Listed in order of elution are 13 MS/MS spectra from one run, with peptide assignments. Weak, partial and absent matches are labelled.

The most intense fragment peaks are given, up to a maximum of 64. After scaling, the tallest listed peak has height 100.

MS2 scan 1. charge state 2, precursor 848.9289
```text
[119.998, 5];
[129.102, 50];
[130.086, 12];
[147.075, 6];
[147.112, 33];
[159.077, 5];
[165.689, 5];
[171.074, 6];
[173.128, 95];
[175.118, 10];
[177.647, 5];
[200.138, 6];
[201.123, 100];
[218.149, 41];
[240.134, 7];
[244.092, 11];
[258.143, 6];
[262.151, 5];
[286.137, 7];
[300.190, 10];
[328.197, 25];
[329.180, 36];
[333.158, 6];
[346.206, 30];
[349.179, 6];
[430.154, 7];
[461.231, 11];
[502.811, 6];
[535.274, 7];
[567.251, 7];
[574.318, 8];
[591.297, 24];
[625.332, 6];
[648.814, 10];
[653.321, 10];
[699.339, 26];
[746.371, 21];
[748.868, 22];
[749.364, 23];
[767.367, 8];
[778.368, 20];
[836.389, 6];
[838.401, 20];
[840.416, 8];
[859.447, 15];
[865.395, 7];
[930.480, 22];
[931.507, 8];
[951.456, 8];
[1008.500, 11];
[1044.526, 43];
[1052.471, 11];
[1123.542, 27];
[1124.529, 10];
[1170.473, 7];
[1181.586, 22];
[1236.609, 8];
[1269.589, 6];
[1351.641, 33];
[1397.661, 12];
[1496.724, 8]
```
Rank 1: TVVTDHNAID(cam)LDQAK (medium)
Annotated peaks:
y1 +K: 147.11
y2 +A: 218.15
y3 +Q: 346.21
y4 +D: 461.23
y5 +L: 574.32
y6 +D(cam): 746.37
y7 +I: 859.45
y8 +A: 930.48
y9 +N: 1044.53
y10 +H: 1181.59
y10^2: 591.30
y11^2 +D: 648.81
y12 +T: 1397.66
y12^2: 699.34
y13 +V: 1496.72
y13^2: 748.87
b2 +TV: 201.12
b3 +V: 300.19
b6 +TDH: 653.32
b7 +N: 767.37
b8 +A: 838.40
b10 +ID(cam): 1123.54
b11 +L: 1236.61
b12 +D: 1351.64
y1-18: 129.10
y1-17: 130.09
y2-18: 200.14
y3-18: 328.20
y3-17: 329.18
a2: 173.13
precursor-17^2: 840.42
int. DQ: 244.09
int. ID(cam)-28: 258.14
int. ID(cam): 286.14
y13^2+i: 749.36

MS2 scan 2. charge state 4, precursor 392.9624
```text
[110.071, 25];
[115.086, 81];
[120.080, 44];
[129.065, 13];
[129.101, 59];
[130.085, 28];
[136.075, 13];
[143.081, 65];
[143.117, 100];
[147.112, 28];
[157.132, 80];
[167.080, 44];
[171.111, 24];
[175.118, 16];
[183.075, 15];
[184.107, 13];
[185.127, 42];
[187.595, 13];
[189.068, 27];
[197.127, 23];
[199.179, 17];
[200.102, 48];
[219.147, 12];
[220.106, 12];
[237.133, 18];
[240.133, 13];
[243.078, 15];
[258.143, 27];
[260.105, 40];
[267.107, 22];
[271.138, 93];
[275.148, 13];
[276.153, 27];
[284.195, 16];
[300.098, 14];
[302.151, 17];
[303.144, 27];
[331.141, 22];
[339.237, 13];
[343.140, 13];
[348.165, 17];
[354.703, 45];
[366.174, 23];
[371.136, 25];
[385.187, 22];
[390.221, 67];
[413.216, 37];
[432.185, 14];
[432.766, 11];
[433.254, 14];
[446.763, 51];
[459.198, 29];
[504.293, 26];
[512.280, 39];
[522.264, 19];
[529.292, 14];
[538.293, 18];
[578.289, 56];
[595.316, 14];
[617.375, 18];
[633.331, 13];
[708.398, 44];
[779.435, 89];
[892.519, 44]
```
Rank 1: AAQMGILALM(cam)VHEK (low); else (cam)-AAQMGILALMVHEK (very low)
The peaks do not settle the modification site.
Annotated peaks, taking the likeliest candidate:
y1 +K: 147.11
y2 +E: 276.15
y3 +H: 413.22
y4 +V: 512.28
b2 +AA: 143.08
b3 +Q: 271.14
b5 +MG: 459.20
y1-18: 129.10
y1-17: 130.09
y2-18: 258.14
a2: 115.09
int. GIL: 284.20
int. MGI: 302.15
int. AQM: 331.14
int. VHE-18: 348.17
int. VHE: 366.17
H immonium: 110.07

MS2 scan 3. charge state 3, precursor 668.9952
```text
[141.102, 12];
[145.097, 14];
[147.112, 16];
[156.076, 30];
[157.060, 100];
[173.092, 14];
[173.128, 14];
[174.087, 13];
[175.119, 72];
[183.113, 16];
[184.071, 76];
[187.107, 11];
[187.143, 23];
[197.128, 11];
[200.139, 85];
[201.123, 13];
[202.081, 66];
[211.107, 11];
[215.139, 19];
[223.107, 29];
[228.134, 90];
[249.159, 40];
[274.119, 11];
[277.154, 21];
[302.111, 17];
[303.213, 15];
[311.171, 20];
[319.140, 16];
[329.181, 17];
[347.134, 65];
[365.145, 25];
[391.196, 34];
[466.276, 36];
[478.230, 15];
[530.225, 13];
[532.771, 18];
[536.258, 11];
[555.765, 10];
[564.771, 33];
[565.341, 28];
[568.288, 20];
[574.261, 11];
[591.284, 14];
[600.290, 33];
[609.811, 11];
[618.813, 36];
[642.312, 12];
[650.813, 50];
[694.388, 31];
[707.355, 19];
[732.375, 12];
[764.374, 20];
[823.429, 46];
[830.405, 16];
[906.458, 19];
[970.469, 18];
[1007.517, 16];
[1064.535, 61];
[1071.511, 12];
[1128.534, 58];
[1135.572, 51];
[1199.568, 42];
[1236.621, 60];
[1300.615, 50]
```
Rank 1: (cam)-GSYLNITAGTM(ox)EEVYKR (medium)
Annotated peaks:
y1 +R: 175.12
y2 +K: 303.21
y3 +Y: 466.28
y4 +V: 565.34
y5 +E: 694.39
y6 +E: 823.43
y7 +M(ox): 970.47
y8 +T: 1071.51
y8^2: 536.26
y9 +G: 1128.53
y9^2: 564.77
y10 +A: 1199.57
y10^2: 600.29
y11 +T: 1300.62
y11^2: 650.81
y12^2 +I: 707.36
y13^2 +N: 764.37
b2 +(cam)-GS: 202.08
b3 +Y: 365.15
b4 +L: 478.23
y8-64: 1007.52
y9-64: 1064.54
y9-64^2: 532.77
y9-18^2: 555.77
y10-64: 1135.57
y10-64^2: 568.29
y10-18^2: 591.28
y11-64: 1236.62
y11-64^2: 618.81
y13-64^2: 732.38
b2-18: 184.07
b3-18: 347.13
b5-18: 574.26
a2: 174.09
int. TA-28: 145.10
int. TA: 173.09
int. IT-28: 187.14
int. IT-18: 197.13
int. LN-28: 200.14
int. IT: 215.14
int. LN: 228.13
int. YL-28: 249.16
int. YL: 277.15
int. NIT-18: 311.17
int. NIT: 329.18
int. YLN: 391.20

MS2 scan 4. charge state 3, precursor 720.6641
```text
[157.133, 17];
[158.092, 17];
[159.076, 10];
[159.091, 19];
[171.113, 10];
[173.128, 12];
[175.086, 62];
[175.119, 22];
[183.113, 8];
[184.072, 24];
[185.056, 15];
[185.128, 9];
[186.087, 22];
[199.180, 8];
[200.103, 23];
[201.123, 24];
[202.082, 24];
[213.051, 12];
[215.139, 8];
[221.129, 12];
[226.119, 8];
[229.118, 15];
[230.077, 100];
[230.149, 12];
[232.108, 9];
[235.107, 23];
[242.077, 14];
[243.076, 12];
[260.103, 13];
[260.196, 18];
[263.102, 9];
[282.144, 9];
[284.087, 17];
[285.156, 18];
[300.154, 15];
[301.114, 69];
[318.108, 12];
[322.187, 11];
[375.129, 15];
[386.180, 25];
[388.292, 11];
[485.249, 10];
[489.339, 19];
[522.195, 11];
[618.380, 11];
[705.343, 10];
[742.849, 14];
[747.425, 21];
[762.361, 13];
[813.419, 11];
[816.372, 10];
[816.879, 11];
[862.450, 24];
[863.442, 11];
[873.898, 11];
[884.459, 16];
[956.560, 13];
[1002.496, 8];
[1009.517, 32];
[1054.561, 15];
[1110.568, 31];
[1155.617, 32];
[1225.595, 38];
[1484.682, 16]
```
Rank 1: NDAIDFGW(ox)DTFDEETKLK (medium)
Annotated peaks:
y2 +LK: 260.20
y3 +K: 388.29
y4 +T: 489.34
y5 +E: 618.38
y6 +E: 747.43
y7 +D: 862.45
y8 +F: 1009.52
y9 +T: 1110.57
y10 +D: 1225.60
y12 +GW(ox): 1484.68
y12^2: 742.85
y14^2 +DF: 873.90
b2 +ND: 230.08
b3 +A: 301.11
b2-17: 213.05
b3-17: 284.09
a2: 202.08
int. AI-28: 157.13
int. AI: 185.13
int. ID-28: 201.12
int. ID: 229.12
int. TK: 230.15
int. GW(ox)-28: 232.11
int. DF-28: 235.11
int. GW(ox): 260.10
int. DF: 263.10
int. DAI: 300.15
int. W(ox)D: 318.11
int. GW(ox)D: 375.13
int. DFGW(ox): 522.20
W immonium: 159.09

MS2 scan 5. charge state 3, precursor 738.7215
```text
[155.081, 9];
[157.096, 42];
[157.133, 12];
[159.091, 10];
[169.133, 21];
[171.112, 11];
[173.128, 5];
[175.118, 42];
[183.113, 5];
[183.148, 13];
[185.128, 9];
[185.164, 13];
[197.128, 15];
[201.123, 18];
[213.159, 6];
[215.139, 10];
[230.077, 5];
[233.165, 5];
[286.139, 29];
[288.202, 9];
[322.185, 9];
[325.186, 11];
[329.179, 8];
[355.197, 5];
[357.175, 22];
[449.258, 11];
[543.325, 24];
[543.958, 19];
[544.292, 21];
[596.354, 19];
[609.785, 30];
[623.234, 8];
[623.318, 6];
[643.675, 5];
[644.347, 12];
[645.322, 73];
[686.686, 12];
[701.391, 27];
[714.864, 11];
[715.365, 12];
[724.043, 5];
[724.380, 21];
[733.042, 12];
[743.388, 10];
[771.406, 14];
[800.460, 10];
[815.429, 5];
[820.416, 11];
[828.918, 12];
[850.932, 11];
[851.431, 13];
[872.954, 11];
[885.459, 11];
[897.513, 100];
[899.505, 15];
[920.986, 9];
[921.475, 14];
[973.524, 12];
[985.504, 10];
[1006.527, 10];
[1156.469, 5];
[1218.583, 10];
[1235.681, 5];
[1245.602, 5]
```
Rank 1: GVEAIDLGTPINVPVGTPTLGR, carrying a potassium ion in place of a proton (+37.956 Da) at an undetermined site (fairly high)
Annotated peaks:
y1 +R: 175.12
y5: 543.33
y7 +GT: 701.39
y8 +V: 800.46
y9 +P: 897.51
y9^2: 449.26
y17^2: 872.95
y19^3 +AI: 643.68
y20^3 +E: 686.69
b2 +GV: 157.10
b3 +E: 286.14
b4 +A: 357.18
b6 +ID(k): 623.23
b12: 1218.58
y18-17^2: 920.99
a4: 329.18
precursor-17^3: 733.04
int. PIN: 325.19
int. PVGT: 355.20

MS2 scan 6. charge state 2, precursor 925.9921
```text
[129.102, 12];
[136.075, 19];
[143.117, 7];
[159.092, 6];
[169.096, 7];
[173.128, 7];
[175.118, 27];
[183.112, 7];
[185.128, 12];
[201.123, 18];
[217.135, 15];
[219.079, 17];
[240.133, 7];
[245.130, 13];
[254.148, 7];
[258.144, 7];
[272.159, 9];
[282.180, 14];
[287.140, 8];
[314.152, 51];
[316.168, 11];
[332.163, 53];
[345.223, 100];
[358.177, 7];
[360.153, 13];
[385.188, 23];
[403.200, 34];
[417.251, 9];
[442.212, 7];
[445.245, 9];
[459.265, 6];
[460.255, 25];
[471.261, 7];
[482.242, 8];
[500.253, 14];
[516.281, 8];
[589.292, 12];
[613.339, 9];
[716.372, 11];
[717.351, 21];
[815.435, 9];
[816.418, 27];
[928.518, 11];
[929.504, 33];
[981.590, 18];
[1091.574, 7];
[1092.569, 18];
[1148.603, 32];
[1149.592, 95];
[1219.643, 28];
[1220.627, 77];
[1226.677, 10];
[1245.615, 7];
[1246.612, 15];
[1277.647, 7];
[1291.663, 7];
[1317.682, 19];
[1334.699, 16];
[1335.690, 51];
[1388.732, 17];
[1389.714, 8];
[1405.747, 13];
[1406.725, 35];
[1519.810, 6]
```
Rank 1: ISM(ox)LAVAGYLVQEN(deam)GIR (high)
Molecular formula: C81H135N21O26S
Backbone bonds with an ion: 11 of 16
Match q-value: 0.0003
Annotated peaks:
y1 +R: 175.12
y3 +GI: 345.22
y4 +N(deam): 460.26
y5 +E: 589.29
y6 +Q: 717.35
y7 +V: 816.42
y8 +L: 929.50
y9 +Y: 1092.57
y10 +G: 1149.59
y11 +A: 1220.63
b2 +IS: 201.12
b2-18: 183.11
b6-18: 613.34
a2: 173.13
int. LA: 185.13
int. M(ox)LA: 332.16
Y immonium: 136.08

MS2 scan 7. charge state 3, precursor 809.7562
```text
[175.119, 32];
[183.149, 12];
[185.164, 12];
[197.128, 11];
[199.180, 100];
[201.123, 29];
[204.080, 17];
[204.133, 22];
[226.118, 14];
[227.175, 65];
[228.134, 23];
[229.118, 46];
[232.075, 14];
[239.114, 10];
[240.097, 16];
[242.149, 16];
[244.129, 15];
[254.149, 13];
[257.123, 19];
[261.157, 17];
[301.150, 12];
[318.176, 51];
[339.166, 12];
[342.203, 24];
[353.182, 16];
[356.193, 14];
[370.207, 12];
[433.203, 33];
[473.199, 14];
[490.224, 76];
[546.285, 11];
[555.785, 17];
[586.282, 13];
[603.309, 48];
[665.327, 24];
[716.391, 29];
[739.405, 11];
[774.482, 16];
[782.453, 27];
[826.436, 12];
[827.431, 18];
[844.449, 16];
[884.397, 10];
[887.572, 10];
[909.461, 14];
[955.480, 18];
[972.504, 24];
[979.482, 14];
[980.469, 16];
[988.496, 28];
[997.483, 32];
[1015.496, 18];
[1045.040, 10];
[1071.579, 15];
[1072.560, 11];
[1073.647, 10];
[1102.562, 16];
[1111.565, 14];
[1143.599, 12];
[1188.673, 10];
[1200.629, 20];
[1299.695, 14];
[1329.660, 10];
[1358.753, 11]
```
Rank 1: IILDDNTETIVEVQQLLGDNK(cam) (low); else IILDDNTETIVEVQQLLGD(cam)NK (very low)
The peaks do not settle the modification site.
Annotated peaks, taking the likeliest candidate:
y1 +K(cam): 204.13
y2 +N: 318.18
y3 +D: 433.20
y4 +G: 490.22
y5 +L: 603.31
y6 +L: 716.39
y7 +Q: 844.45
y8 +Q: 972.50
y9 +V: 1071.58
y10 +E: 1200.63
y11 +V: 1299.70
b2 +II: 227.18
b9: 1015.50
y2-17: 301.15
y4-17: 473.20
y5-17: 586.28
y7-18: 826.44
y7-17: 827.43
y8-17: 955.48
b9-18: 997.48
a2: 199.18
int. LD-28: 201.12
int. VQ: 228.13
int. LD: 229.12
int. QL: 242.15
int. QQ: 257.12
int. ILD: 342.20
int. VQQ: 356.19
int. QQL: 370.21

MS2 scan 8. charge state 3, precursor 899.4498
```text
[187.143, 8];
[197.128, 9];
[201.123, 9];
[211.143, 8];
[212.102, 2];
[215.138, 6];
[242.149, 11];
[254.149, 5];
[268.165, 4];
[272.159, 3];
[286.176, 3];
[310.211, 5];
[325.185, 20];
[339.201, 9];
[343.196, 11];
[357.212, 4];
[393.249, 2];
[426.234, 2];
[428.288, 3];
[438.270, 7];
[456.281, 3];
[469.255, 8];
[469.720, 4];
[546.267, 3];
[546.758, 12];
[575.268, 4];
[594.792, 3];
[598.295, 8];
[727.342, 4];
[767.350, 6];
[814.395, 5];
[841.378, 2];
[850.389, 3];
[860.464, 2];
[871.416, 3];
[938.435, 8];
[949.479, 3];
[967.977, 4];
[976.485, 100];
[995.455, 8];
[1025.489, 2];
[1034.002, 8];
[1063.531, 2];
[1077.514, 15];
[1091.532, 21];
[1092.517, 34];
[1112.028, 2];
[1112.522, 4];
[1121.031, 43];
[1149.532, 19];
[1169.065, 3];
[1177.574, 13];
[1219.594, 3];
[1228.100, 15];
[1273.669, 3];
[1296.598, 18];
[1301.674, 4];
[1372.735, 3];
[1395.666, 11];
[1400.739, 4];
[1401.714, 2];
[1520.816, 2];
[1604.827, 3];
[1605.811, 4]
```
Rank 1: AAVTLSSDPINPIVFGPGPNEEFFR with a sodium ion in place of a proton (+21.982 Da); the site is not settled (fairly high)
Annotated peaks:
y3 +FFR: 469.26
y4 +E: 598.30
y5 +E: 727.34
y6 +N: 841.38
y7 +P: 938.44
y7^2: 469.72
y8 +G: 995.46
y9 +P: 1092.52
y9^2: 546.76
y10 +G: 1149.53
y10^2: 575.27
y11 +F: 1296.60
y12 +V: 1395.67
y14 +PI: 1605.81
y18^2: 1034.00
y19^2 +S: 1077.51
y20^2 +S: 1121.03
y21^2 +L: 1177.57
y22^2 +T: 1228.10
b3 +AAV: 242.15
b4 +T: 343.20
b5 +L: 456.28
b8 +SSD(na): 767.35
b11 +PIN: 1091.53
b13 +PI: 1301.67
b14 +V: 1400.74
b16 +FG: 1604.83
y18-17^2: 1025.49
y20-18^2: 1112.03
y20-17^2: 1112.52
y21-17^2: 1169.07
y22-17^2: 1219.59
b4-18: 325.19
b5-18: 438.27
a5: 428.29
a11: 1063.53
a13: 1273.67
a14: 1372.74
int. TL-28: 187.14
int. TL-18: 197.13
int. VT: 201.12
int. PI: 211.14
int. NP: 212.10
int. TL: 215.14
int. AVT-18: 254.15
int. AVT: 272.16
int. PIV: 310.21

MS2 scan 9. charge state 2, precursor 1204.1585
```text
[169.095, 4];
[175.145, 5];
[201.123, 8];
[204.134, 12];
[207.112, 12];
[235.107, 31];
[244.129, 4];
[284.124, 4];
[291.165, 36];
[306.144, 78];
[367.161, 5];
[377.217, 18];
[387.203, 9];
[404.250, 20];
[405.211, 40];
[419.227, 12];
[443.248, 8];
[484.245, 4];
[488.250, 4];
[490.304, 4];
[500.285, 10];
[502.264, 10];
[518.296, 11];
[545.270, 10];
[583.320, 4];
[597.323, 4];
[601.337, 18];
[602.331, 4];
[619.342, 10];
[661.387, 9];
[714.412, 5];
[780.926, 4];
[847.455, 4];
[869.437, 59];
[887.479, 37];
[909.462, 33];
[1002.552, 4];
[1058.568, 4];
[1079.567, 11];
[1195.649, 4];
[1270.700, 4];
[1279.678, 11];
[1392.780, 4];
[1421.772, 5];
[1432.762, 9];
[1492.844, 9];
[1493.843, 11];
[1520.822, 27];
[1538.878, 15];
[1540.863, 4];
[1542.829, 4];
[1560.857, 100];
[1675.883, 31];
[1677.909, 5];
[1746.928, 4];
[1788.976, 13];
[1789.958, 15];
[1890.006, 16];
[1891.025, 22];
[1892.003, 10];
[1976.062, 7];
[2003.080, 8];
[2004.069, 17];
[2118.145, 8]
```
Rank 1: no reliable match

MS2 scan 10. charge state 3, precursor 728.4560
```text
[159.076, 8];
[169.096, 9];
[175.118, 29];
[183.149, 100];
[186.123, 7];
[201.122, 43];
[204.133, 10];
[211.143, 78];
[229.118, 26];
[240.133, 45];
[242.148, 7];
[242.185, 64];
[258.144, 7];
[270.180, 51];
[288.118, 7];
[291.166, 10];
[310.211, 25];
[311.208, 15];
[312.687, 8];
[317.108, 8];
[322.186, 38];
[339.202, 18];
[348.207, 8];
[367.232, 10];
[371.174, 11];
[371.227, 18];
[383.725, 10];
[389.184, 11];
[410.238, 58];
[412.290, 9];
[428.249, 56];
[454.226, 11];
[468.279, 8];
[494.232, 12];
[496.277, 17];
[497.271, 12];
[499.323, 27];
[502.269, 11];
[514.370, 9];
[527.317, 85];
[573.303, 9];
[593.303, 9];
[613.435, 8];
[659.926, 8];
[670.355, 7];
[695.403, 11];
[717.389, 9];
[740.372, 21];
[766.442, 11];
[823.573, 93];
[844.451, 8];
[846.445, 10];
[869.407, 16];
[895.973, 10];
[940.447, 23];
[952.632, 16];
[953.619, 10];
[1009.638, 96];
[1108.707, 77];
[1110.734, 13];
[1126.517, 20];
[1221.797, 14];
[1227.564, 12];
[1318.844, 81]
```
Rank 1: (cam)-IVTGVPAAVPIVGEPLVLILR (medium)
Annotated peaks:
y1 +R: 175.12
y4 +LIL: 514.37
y5 +V: 613.44
y7 +PL: 823.57
y7^2: 412.29
y9 +GE: 1009.64
y10 +V: 1108.71
y11 +I: 1221.80
y12 +P: 1318.84
y12^2: 659.93
b2 +(cam)-IV: 270.18
b3 +T: 371.23
b4 +G: 428.25
b5 +V: 527.32
b7 +PA: 695.40
b8 +A: 766.44
b4-18: 410.24
a2: 242.19
a5: 499.32
int. TG: 159.08
int. PA: 169.10
int. PI-28: 183.15
int. VT: 201.12
int. PI: 211.14
int. PAA: 240.13
int. AAV: 242.15
int. VTG: 258.14
int. VPI: 310.21
int. VPAA: 339.20
int. PIVG: 367.23
int. PIVGE: 496.28

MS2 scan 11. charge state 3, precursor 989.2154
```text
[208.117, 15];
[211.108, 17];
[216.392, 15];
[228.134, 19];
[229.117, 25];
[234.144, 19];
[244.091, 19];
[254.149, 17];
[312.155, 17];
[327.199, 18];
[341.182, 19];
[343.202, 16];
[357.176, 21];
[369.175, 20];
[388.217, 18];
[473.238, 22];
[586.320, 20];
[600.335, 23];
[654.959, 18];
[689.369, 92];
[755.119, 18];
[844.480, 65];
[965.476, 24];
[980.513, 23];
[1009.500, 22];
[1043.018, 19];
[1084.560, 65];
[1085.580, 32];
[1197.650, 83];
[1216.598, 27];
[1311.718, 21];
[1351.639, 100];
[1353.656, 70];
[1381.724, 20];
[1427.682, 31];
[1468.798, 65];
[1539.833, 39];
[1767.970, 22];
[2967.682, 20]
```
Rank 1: STNIGISLASGVVAGVASAIISH(ox)PADTLLSK (low)
Annotated peaks:
y2 +SK: 234.14
y8: 844.48
y10 +SH(ox): 1084.56
y11 +I: 1197.65
y14 +SAI: 1468.80
y15 +A: 1539.83
b5: 473.24
b6 +I: 586.32
y9-17: 980.51
int. VAG: 228.13

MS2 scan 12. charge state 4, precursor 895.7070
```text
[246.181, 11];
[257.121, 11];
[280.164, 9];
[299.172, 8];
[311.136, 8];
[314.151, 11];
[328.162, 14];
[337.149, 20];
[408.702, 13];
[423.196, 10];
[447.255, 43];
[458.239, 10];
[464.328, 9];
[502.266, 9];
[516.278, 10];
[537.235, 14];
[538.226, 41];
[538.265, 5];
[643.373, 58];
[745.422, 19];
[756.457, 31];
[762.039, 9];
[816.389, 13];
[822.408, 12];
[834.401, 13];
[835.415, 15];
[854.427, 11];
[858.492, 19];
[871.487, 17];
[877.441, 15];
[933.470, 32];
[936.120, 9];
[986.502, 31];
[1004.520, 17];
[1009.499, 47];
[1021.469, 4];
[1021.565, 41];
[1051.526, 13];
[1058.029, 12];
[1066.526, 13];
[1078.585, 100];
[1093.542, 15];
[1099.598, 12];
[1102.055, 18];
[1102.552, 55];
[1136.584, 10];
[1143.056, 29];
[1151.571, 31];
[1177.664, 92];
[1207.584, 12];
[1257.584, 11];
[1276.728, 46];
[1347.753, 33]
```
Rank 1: not identified

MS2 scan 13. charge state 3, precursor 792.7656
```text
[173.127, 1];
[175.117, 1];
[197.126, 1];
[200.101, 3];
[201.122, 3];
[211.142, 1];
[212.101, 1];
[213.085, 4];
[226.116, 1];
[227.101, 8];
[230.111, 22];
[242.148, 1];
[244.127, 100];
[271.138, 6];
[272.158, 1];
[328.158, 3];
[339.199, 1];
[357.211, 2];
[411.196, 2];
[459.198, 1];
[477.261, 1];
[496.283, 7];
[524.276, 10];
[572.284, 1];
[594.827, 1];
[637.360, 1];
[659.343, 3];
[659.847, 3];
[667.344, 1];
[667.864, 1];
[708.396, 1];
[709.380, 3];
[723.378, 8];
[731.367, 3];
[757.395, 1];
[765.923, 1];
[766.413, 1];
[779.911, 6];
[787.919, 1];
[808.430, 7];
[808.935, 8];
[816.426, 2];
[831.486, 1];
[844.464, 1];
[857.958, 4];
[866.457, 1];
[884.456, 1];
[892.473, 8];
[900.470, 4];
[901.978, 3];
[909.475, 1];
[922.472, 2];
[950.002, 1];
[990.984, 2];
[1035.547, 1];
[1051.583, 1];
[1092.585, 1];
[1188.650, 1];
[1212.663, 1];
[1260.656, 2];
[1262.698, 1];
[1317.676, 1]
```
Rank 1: AAQMGILALMVH(cam)EQLGVSLLPQ (very low); else AAQMGILALMVHE(cam)QLGVSLLPQ (very low); else (cam)-AAQMGILALMVHEQLGVSLLPQ (very low)
The peaks do not settle the modification site.
Annotated peaks, taking the likeliest candidate:
y2 +PQ: 244.13
y3 +L: 357.21
b3 +AAQ: 271.14
b5 +MG: 459.20
b6 +I: 572.28
y2-18: 226.12
y2-17: 227.10
y3-18: 339.20
y11-17: 1260.66
int. SL-28: 173.13
int. AQ: 200.10
int. SL: 201.12
int. LP: 211.14
int. QL: 242.15

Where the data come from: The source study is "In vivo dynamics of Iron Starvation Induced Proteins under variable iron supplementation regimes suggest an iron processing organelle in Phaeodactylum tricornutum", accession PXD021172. Source organism: Phaeodactylum tricornutum. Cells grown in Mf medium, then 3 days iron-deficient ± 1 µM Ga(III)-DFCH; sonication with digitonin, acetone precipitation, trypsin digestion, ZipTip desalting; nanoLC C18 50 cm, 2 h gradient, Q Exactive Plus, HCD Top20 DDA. The sample: material: cells. The peptides result from digestion with trypsin. These spectra were measured on Q Exactive Plus.